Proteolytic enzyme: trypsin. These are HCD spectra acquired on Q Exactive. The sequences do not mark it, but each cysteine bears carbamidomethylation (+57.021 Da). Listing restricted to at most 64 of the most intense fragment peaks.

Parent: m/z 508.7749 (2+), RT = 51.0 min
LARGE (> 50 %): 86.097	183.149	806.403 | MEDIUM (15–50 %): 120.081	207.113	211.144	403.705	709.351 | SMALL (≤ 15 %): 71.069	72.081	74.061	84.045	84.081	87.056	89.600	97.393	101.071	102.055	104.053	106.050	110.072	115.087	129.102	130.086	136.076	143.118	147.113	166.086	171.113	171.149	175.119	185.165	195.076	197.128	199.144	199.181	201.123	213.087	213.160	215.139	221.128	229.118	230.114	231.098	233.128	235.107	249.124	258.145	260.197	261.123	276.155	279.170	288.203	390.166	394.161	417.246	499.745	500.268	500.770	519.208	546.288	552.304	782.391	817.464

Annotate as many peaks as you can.
175.119 (y1) | 288.203 (y2) | 417.246 (y3) | 546.288 (y4) | 709.351 (y5) | 806.403 (y6) | 403.705 (y6 2+) | 211.144 (b2) | 183.149 (a2) | 233.128 (internal PY-CO) | 261.123 (internal PY) | 390.166 (internal PYE) | 519.208 (internal PYEE) | 84.045 (E-H2O immonium) | 86.097 (L/I immonium) | 102.055 (E immonium) | 136.076 (Y immonium)

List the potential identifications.
PLPYEELR (0.99)

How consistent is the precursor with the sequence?
The computed m/z is 508.7742; the error is therefore +1.4 ppm.

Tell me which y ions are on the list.
y1, y2, y3, y4, y5 and y6.

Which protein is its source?
Uncharacterized protein (PLOB_00029709, A0ABN8RXD2), residues 100 to 107 (shared; other genes: 1).